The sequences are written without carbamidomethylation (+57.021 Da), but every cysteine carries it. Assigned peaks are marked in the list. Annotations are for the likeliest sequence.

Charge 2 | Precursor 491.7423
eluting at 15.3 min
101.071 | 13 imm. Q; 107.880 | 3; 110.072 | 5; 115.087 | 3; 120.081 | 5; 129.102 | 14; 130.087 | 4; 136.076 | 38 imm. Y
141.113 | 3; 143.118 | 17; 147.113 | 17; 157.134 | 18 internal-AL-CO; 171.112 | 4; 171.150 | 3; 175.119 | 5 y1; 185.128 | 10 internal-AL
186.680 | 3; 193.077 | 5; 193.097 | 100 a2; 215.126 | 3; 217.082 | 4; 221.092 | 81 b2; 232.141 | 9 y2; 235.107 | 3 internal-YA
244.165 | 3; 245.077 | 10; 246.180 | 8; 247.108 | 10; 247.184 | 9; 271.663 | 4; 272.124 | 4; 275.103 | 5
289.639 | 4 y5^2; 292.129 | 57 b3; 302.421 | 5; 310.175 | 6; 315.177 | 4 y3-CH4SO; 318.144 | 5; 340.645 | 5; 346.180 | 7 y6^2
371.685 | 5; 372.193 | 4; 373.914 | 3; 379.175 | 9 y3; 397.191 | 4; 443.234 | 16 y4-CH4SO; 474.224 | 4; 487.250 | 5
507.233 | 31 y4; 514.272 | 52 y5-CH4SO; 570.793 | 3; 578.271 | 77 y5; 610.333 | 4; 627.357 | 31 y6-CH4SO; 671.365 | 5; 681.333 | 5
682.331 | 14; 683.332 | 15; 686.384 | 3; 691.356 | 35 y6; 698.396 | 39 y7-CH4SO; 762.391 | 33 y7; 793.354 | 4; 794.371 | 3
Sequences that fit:
* GYALAQM(ox)GR (0.99)
Formula: C41H67N13O13S
Calculated monoisotopic mass: 981.4702 Da
Explained intensity: 73%
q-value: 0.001
Measured neutral mass: 981.470 Da
Termini: one end was not made by the enzyme

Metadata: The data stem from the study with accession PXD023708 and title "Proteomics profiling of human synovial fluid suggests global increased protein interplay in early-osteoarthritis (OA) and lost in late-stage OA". Species: Homo sapiens. enzyme=trypsin. These are HCD spectra acquired on Q Exactive HF-X.